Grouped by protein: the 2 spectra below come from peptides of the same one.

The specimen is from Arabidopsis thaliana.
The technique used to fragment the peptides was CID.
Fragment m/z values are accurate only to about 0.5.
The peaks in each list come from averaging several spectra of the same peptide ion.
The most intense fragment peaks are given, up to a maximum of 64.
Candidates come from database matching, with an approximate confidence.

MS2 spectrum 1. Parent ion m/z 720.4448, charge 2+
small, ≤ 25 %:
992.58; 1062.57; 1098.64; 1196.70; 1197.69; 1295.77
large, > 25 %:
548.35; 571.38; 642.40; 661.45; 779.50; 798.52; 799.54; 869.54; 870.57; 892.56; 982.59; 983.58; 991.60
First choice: [iTRAQ4plex]-VVDLAHLVASK[iTRAQ4plex], probability 99%
Matched peaks: 548.35 (y4), 571.38 (b4), 642.40 (b5), 661.45 (y5), 779.50 (b6), 798.52 (y6), 799.54 (y6 isotope), 869.54 (y7), 870.57 (y7 isotope), 892.56 (b7), 982.59 (y8), 983.58 (y8 isotope), 991.60 (b8), 992.58 (b8 isotope), 1062.57 (b9), 1196.70 (y10), 1197.69 (y10 isotope)

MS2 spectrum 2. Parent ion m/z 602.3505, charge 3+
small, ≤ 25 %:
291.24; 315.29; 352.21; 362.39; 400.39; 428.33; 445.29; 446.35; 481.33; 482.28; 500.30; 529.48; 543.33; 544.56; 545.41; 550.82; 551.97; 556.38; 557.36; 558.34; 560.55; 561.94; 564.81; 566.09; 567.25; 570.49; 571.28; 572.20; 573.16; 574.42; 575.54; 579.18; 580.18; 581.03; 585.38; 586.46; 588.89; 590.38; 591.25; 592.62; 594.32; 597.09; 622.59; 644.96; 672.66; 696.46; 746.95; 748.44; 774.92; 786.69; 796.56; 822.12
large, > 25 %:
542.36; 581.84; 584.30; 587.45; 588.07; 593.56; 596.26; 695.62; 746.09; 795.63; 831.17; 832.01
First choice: [iTRAQ4plex]-AVTTSTPVRGETVAK[iTRAQ4plex], probability 99%
Matched peaks: 291.24 (y1), 315.29 (b2), 362.39 (y2), 529.48 (b9 2+), 550.82 (y9 2+), 622.59 (b11 2+), 644.96 (y11 2+), 695.62 (y12 2+), 746.09 (y13 2+), 748.44 (y6), 795.63 (y14 2+)

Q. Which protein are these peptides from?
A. Glyceraldehyde-3-phosphate dehydrogenase GAPB, chloroplastic (GAPB, P25857).

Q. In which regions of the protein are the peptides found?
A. AVTTSTPVRGETVAK (67-81), VVDLAHLVASK (407-417).

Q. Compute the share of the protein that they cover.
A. Residues covered: 26; residues in the protein: 447; coverage: 6%.